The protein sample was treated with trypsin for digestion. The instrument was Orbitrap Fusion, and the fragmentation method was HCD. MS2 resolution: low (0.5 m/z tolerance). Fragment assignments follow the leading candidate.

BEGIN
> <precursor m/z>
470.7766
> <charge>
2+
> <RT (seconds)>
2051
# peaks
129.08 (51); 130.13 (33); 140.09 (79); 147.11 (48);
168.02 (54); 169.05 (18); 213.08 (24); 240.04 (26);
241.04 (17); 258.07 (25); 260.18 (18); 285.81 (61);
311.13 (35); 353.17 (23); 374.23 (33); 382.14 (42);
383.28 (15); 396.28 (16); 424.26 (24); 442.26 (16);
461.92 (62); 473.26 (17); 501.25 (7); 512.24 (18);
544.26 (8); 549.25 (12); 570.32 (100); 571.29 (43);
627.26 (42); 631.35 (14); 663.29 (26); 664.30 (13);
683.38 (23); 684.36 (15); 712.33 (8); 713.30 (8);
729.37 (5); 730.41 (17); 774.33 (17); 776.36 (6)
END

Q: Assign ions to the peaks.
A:
129.08: y1-H2O
147.11: y1
240.04: b2-H2O
258.07: b2
260.18: y2
285.81: y5++
353.17: b3-H2O
374.23: y3
461.92: precursor-H2O++
473.26: y4
549.25: b5-H2O
570.32: y5
571.29: y5 M+1
663.29: b6-H2O
683.38: y6
776.36: b7-H2O

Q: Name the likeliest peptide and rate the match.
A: QELPVNLK
How sure: very strong, 98%

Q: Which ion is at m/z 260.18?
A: The peak at m/z 260.18 comes from y2, that is, the last 2 residues (LK), charge 1+.

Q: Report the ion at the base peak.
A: What appears at m/z 570.32 is y5, namely the last 5 residues (PVNLK), charge 1+.

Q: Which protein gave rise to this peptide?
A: Cytosolic non-specific dipeptidase (cndp2.L, Q6DJK5), residues 152 to 159 (other genes whose proteins hold it: 3).

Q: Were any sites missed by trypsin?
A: None present.